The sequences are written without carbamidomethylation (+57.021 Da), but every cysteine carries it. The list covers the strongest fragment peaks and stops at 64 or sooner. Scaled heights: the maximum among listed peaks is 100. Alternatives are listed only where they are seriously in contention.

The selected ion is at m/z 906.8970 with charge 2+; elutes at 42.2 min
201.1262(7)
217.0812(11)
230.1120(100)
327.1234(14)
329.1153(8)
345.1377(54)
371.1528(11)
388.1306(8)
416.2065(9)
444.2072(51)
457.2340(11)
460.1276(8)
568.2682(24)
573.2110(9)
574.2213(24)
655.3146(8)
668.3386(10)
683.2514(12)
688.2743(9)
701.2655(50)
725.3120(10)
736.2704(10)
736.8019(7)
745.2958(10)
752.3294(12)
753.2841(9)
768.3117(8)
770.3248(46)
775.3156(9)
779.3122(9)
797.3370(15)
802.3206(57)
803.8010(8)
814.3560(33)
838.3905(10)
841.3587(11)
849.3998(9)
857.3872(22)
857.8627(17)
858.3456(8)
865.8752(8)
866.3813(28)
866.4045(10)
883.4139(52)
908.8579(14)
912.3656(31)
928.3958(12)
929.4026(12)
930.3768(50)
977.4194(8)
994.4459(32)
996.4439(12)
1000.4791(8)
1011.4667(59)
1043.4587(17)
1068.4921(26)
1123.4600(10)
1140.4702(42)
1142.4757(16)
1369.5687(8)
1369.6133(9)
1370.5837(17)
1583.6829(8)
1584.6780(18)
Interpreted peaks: 230.1120 y2+ +PN, 345.1377 y3+ +D, 688.2743 y6+ +DDL, 745.2958 y7+ +G, 802.3206 y8+ +G, 930.3768 y9+ +Q, 1043.4587 y10+ +L, 1369.5687 y13+ +PDN, 217.0812 b2+ +TD, 444.2072 b4+ +LN, 770.3248 b7+ +PDN, 883.4139 b8+ +L, 1011.4667 b9+ +Q, 1068.4921 b10+ +G, 1583.6829 b15+, 327.1234 y3-H2O+, 912.3656 y9-H2O+, 1140.4702 y11-NH3+, 866.3813 b8-NH3+, 994.4459 b9-NH3+, 568.2682 int PDNLQ
First choice: TDLNPDNLQGGDDLDPN (confidence 99%)
Molecular formula: C73H113N21O33; Theoretical neutral mass: 1811.7810 Da; Explained intensity: 57%; Backbone bonds with an ion: 9 of 16; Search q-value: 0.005; Protein: Creatine kinase B-type (CKB, P12277)

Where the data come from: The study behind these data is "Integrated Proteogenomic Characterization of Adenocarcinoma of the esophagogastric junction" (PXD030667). This one is from Homo sapiens. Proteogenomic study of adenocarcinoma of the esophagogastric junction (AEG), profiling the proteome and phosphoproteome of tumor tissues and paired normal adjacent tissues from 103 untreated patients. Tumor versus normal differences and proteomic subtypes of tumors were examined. Tissue ground in liquid nitrogen, Triton X-100 lysis, TCA precipitation, trypsin digestion; IMAC phosphopeptide enrichment for phosphoproteome; nanoElute nanoLC on 25 cm C18 column, timsTOF Pro in PASEF mode. The proteins had been digested by trypsin.